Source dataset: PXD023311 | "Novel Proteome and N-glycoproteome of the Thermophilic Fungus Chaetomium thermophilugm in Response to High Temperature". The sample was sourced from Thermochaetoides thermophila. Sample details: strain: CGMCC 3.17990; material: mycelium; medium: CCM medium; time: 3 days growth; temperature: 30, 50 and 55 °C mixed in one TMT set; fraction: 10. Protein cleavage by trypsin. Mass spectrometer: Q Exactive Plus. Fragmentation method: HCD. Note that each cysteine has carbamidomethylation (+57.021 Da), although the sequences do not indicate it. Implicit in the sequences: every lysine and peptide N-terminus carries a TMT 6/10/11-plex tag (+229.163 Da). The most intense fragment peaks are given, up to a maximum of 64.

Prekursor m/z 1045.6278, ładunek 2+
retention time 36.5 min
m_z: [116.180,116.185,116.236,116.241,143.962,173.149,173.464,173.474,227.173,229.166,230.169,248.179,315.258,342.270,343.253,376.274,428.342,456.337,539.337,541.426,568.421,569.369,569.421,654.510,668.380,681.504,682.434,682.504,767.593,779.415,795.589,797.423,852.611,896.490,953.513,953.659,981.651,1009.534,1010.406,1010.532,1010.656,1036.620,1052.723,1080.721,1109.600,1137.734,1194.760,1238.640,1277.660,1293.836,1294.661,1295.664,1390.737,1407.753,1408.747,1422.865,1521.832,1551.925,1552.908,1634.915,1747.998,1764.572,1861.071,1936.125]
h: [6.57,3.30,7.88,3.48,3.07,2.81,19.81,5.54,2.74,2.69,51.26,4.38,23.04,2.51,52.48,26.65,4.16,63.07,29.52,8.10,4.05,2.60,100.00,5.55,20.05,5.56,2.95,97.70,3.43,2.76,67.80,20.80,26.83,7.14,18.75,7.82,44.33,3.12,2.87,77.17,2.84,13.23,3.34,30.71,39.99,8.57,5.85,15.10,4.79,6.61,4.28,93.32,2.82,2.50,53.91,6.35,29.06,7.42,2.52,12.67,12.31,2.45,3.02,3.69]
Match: ILLLLGEVGGVEEYK, probability 0.99
PTMs: only the fixed ones
Bond coverage: 14 of 14
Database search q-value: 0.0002
Organism: Chaetomium thermophilum
Residues the ladder does not order: none
Fragment ions: 227.173 internal LL, 230.169 whole tag, 315.258 a1, 343.253 b1, 376.274 y1, 428.342 a2, 456.337 b2, 539.337 y2, 541.426 a3, 569.421 b3, 654.510 a4, 668.380 y3, 682.504 b4, 767.593 a5, 779.415 y4-H2O, 795.589 b5, 797.423 y4, 852.611 b6, 896.490 y5, 953.513 y6, 953.659 a7, 981.651 b7, 1010.532 y7, 1036.620 prec-H2O^2, 1052.723 a8, 1080.721 b8, 1109.600 y8, 1137.734 b9, 1194.760 b10, 1238.640 y9, 1277.660 y10-H2O, 1293.836 b11, 1295.664 y10, 1390.737 y11-H2O, 1408.747 y11, 1422.865 b12, 1521.832 y12, 1551.925 b13, 1634.915 y13, 1747.998 y14